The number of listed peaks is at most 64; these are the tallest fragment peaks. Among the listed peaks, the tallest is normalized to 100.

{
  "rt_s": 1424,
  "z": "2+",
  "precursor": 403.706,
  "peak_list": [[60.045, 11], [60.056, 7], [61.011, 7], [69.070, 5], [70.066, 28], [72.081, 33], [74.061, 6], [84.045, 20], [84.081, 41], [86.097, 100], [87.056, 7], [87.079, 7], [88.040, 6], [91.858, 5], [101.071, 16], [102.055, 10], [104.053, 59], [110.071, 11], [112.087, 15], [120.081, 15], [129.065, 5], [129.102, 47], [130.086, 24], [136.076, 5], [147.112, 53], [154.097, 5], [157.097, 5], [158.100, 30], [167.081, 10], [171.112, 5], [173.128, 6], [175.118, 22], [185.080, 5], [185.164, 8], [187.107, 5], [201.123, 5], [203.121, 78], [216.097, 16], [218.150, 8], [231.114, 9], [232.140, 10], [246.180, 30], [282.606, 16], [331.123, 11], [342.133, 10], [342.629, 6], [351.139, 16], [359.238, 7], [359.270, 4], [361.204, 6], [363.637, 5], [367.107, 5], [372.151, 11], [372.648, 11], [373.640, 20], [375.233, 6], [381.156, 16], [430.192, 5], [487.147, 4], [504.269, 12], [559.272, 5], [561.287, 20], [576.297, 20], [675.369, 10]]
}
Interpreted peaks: 147.11: y1 +K | 246.18: y2 +V | 361.20: y3 +D | 576.30: y5 +NT | 675.37: y6 +V | 231.11: b2 +MV | 129.10: y1-H2O | 130.09: y1-NH3 | 559.27: y5-NH3 | 203.12: a2 | 331.12: NTD internal | 430.19: VNTD internal | 72.08: imm. V | 74.06: imm. T | 84.08: imm. K-NH3 | 87.06: imm. N | 88.04: imm. D | 104.05: imm. M
Possible identities: {"MVNTDVK": "secure"}
Modifications: none
Formula: C33H59N9O12S
Theoretical neutral mass: 805.4004 Da
Share of listed intensity explained: 44%
From protein: Maintenance of telomere capping protein 1 (MTC1, P47018)
Location: 28-34
Species: Saccharomyces cerevisiae
Observed mass: 805.397 Da

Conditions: Organism of origin: Saccharomyces cerevisiae. Benchmark study testing how statistical analysis affects the detection of differentially abundant proteins in label-free LC-MS/MS. Four samples with a constant yeast tryptic digest background were spiked with six proteins at different known amounts, and each sample was analysed in three acquisitions. This project holds the OpenMS analysis exported to mzTab. For digestion, trypsin was used. MS2 spectra: HCD, acquired on Q Exactive.